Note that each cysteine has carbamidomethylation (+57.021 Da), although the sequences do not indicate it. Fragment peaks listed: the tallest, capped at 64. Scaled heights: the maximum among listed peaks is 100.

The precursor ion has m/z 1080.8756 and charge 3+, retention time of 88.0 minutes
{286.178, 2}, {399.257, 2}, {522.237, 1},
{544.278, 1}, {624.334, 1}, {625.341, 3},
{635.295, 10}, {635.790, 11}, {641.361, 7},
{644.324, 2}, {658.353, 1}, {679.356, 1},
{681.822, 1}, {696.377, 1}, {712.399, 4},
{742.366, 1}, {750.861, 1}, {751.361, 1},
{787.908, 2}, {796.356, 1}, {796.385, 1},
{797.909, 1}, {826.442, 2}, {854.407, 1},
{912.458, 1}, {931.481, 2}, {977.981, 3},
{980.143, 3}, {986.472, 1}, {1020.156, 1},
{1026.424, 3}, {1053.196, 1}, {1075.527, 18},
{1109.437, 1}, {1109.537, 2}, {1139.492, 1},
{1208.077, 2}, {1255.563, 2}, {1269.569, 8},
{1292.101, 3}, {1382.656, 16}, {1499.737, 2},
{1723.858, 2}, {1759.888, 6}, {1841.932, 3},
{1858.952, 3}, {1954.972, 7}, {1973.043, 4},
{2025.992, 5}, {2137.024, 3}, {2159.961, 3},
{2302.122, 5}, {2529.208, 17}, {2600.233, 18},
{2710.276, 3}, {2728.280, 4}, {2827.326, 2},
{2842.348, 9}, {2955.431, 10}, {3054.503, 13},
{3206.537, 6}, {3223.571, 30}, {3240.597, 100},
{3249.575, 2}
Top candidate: SVVLNQANNFQAMTQLVIPEGEHFVDDPK, probability 0.99
Chemical formula: C143H222N38O46S
Precursor mass error: +4.0 ppm
Cleavages seen: 16 of 28
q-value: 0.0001
Protein: Complement C3 (LOC115177199, A0A674DTC4)
Measured neutral mass: 3239.605 Da
Residues whose order the peaks leave open: S1-V2, N9-Q11, T14-Q15, P19-E20, E22-K29
Fragment matches:
986.472 y8
522.237 y9++
1269.569 y11
635.295 y11++
1382.656 y12
797.909 y14++
912.458 y16++
1954.972 y17
977.981 y17++
2025.992 y18
1208.077 y21++
2529.208 y22
2600.233 y23
2728.280 y24
2842.348 y25
2955.431 y26
3054.503 y27
286.178 b3
399.257 b4
641.361 b6
712.399 b7
826.442 b8
1759.888 b16
1858.952 b17
2137.024 y19-NH3
1292.101 y23-NH3++
2710.276 y24-H2O
624.334 b6-NH3
1841.932 b17-NH3
3240.597 precursor

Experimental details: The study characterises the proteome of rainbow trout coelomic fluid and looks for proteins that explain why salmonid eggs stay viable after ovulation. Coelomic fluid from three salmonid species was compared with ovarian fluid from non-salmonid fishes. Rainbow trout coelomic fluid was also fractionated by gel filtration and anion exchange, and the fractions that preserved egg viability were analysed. Protein cleavage by trypsin. Spectrometer: timsTOF Pro.